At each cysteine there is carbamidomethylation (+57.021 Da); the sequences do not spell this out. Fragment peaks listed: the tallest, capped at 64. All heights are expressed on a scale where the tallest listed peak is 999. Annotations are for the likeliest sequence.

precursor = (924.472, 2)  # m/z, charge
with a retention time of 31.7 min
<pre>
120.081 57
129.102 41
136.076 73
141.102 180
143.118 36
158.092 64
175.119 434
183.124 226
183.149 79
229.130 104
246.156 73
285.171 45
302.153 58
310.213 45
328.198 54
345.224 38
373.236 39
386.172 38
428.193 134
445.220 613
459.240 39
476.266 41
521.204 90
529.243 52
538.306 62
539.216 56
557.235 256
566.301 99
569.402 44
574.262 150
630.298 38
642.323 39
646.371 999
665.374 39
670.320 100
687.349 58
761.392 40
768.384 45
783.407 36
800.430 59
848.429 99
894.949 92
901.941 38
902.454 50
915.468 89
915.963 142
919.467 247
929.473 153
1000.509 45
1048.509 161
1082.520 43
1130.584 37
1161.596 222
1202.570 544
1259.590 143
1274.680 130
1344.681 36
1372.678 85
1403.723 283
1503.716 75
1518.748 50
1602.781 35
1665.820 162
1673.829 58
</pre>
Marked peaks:
120.081: imm(F)
158.092: y1-17
175.119: y1
183.124: b1
229.130: y2-17
246.156: y2
302.153: GIM internal
328.198: y3-17
345.224: y3
428.193: b3-17
445.220: b3
459.240: y4-17
476.266: y4
557.235: b4-17
574.262: b4
630.298: b11^2
646.371: y6
670.320: b5-17
687.349: b5
761.392: y7
783.407: b6-17
800.430: b6
848.429: y8
915.468: p-18^2
915.963: p-17^2
919.467: y9
929.473: b7
1000.509: b8
1048.509: y10
1161.596: y11
1202.570: b10
1259.590: b11
1274.680: y12
1344.681: a12
1372.678: b12
1403.723: y13
1503.716: b13
1518.748: y14
1602.781: b14
1665.820: y15
1673.829: b15
ID: (+26)-RFDEILEASDGIMVAR
Probability: 90%
Alternative assignments: none found
Intensity explained: 83%; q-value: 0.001; Precursor neutral mass: 1846.929 Da; Residues the ladder does not order: none

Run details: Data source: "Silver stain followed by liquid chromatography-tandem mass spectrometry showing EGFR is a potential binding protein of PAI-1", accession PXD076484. The sample was sourced from Homo sapiens. Experimental condition: strain: Panc-1; material: pancreatic ductal adenocarcinoma cells; treatment: pull-down with bait Flag-PAI-1; extract: anti-Flag immunoprecipitate. The enzyme used for digestion was trypsin. Acquisition details: instrument Q Exactive Plus, fragmentation HCD.